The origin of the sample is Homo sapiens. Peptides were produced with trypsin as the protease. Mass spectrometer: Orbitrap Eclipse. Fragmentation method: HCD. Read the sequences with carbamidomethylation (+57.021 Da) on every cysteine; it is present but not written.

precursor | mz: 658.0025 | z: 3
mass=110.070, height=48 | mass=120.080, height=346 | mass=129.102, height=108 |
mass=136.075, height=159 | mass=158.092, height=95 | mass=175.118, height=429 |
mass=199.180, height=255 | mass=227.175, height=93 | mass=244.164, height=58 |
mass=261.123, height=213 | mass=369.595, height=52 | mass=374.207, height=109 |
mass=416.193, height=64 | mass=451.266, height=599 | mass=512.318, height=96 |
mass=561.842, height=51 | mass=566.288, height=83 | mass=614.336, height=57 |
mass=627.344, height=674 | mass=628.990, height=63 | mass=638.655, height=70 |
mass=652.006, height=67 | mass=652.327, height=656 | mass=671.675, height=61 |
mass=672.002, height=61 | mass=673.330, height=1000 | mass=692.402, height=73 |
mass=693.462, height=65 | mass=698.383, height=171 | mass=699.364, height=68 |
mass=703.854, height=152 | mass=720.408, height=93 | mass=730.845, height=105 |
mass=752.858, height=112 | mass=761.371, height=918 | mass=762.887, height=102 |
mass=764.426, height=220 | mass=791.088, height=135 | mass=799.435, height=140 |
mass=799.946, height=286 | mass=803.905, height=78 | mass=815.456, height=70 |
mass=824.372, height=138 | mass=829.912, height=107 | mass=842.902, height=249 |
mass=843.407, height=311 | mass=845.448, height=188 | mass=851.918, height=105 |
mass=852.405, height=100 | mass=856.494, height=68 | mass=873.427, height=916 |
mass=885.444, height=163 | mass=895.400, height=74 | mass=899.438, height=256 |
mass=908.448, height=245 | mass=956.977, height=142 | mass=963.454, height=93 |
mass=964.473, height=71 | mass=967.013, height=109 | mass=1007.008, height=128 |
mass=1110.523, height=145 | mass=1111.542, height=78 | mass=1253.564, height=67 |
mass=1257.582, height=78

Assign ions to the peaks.
y1 +R = 175.118, y3 +YI = 451.266, y4 +D = 566.288, y6 +EE = 824.372, y10++ = 673.330, y11++ +D = 730.845, y13++ +LE = 851.918, y14++ +L = 908.448, b4 = 512.318, b5 +D = 627.344, b6 +A = 698.383, b7 +F = 845.448, b11++ = 703.854, b12++ +D = 761.371, b13++ +Y = 842.902, b14++ +I = 899.438, y1-NH3 = 158.092, y7-NH3 = 963.454, y8-NH3 = 1110.523, y9-NH3 = 1257.582, b12-NH3++ = 752.858, p-H2O+++ = 652.006, p-NH3+++ = 652.327, internal-LL-CO = 199.180, internal-LL = 227.175, F immonium = 120.080, Y immonium = 136.075, b13++ isotope = 843.407

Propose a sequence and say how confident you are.
RLLEDAFFREEDYIR
Probability: 0.99

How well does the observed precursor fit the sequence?
Theory gives m/z 658.0023; the error is then +0.3 ppm.

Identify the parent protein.
Probable ATP-dependent RNA helicase DHX34 (DHX34, Q14147), residues 37 to 51.

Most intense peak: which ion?
The signal at m/z 673.330 corresponds to y10++, namely the last 10 residues (AFFREEDYIR), charge 2+.